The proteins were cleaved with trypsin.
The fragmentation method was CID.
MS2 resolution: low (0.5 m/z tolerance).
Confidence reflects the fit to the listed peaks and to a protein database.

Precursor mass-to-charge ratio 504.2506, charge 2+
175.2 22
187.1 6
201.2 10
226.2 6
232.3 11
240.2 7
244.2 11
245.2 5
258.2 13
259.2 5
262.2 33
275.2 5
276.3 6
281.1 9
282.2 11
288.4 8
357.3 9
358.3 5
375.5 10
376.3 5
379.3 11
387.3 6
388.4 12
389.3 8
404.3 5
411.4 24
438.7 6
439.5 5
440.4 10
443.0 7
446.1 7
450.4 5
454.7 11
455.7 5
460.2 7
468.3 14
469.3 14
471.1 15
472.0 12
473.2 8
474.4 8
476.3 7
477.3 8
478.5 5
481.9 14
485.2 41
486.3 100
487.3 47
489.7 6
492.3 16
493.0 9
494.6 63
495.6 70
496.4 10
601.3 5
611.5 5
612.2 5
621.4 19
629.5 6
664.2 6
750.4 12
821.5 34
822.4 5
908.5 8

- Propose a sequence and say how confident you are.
  VSAENQFGR
Estimated probability: 0.99

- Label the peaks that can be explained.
  175.2 y1, 232.3 y2, 379.3 y3, 621.4 y5, 750.4 y6, 821.5 y7, 411.4 y7^2, 908.5 y8, 454.7 y8^2, 187.1 b2, 258.2 b3, 387.3 b4, 629.5 b6, 240.2 b3-H2O, 611.5 b6-H2O, 495.6 precursor-H2O^2, 822.4 y7 13C

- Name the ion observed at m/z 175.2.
  The annotation at m/z 175.2 is y1, which stands for the last residue (R), charge 1+.

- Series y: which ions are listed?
  y1, y2, y3, y5, y6, y7 and y8.